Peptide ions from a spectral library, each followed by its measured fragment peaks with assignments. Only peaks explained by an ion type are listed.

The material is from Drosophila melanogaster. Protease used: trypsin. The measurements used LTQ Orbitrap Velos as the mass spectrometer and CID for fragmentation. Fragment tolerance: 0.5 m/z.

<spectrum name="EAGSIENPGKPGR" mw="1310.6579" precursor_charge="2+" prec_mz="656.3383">
<mass>306.30 327.30 329.31 440.29 457.39 484.35 514.32 515.33 527.89 556.43 587.31 591.96 594.37 611.39 612.37 683.28 684.29 701.25 708.42 709.43 725.47 726.47 836.52 837.41 854.48 967.54 968.54 983.43 984.47 1054.60 1111.53</mass>
<ab>2.5 11.0 66.6 8.8 7.0 10.6 7.4 2.8 8.8 25.7 2.9 20.8 3.6 100.0 24.8 5.6 7.3 9.2 9.5 4.8 51.4 15.2 5.2 14.7 57.3 11.6 6.1 10.4 4.8 3.0 4.6</ab>
<ann>"y6^2" "b4-H2O" "y3" "y4-NH3 or b5-H2O" "y4" "y9^2" "y5" "y5 isotope" "y10^2" "y11^2" "b6" "y12^2" "y6-NH3" "y6" "y6 isotope" "b7-H2O" "b7-NH3" "b7" "y7-NH3" "y7-NH3 isotope" "y7" "y7 isotope" "y8-H2O" "b9-H2O or y8-NH3" "y8" "y9" "y9 isotope" "b10" "b10 isotope" "y10" "y11"</ann>
</spectrum>
P(correct): 99%

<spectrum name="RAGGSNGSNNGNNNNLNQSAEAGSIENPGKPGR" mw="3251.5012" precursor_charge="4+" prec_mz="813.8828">
<mass>556.46 591.99 611.39 656.53 687.47 692.07 725.28 735.52 856.60 913.16 915.41 970.16 1054.44 1084.23 1141.35 1169.70</mass>
<ab>8.6 17.4 13.0 9.6 10.4 25.5 8.1 44.4 100.0 36.5 10.8 40.2 7.7 22.5 9.9 14.3</ab>
<ann>"y11^2" "y12^2 or b13-H2O^2" "y6" "y13^2" "b8" "y14^2" "y7" "y15^2" "y17^2" "y18^2" "b10" "y19^2" "y10" "y21^2" "y22^2" "y23^2"</ann>
</spectrum>
P(correct): 99%

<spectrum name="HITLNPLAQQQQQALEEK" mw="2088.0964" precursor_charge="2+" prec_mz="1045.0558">
<mass>387.30 447.28 518.25 562.36 579.31 580.39 589.33 717.42 772.53 789.49 828.41 842.54 843.48 845.47 860.52 861.56 956.48 973.52 988.52 989.56 1083.52 1084.51 1101.56 1102.49 1116.58 1117.58 1212.56 1213.54 1229.61 1230.58 1244.63 1245.58 1300.57 1301.57 1372.74 1373.75 1413.65 1414.65 1493.73 1494.83 1500.73 1501.84 1510.73 1511.74 1571.69 1572.85 1624.78 1625.82 1684.91 1685.86 1737.87 1813.94 1814.89 1821.90 1838.94 1839.95</mass>
<ab>5.7 5.5 6.5 6.0 25.8 9.6 8.3 5.5 5.5 8.6 6.0 5.8 6.9 8.1 14.7 7.9 9.6 13.8 17.6 9.9 4.8 12.7 14.2 9.5 10.8 7.0 18.3 9.9 31.0 15.3 10.9 7.1 41.2 23.2 12.4 10.6 5.1 4.9 8.3 6.4 11.0 8.5 100.0 77.1 9.2 10.4 29.9 23.3 18.0 12.4 7.1 10.7 11.0 5.1 37.6 40.8</ab>
<ann>"y3-H2O" "b4-H2O" "y4" "b5-NH3" "b5" "b5 isotope" "y5" "y6" "b7-NH3" "b7" "y7-NH3" "b8-H2O" "b8-NH3" "y7" "b8" "b8 isotope" "y8-NH3" "y8" "b9" "b9 isotope" "y9-H2O" "y9-NH3" "y9" "y9 isotope" "b10" "b10 isotope" "y10-NH3" "y10-NH3 isotope" "y10" "y10 isotope" "b11" "b11 isotope" "y11" "y11 isotope" "b12" "b12 isotope" "y12" "y12 isotope" "y13-NH3" "y13-NH3 isotope" "b13" "b13 isotope" "y13" "y13 isotope" "b14" "b14 isotope" "y14" "y14 isotope" "b15" "b15 isotope" "y15" "b16" "b16 isotope" "y16-NH3" "y16" "y16 isotope"</ann>
</spectrum>
P(correct): 99%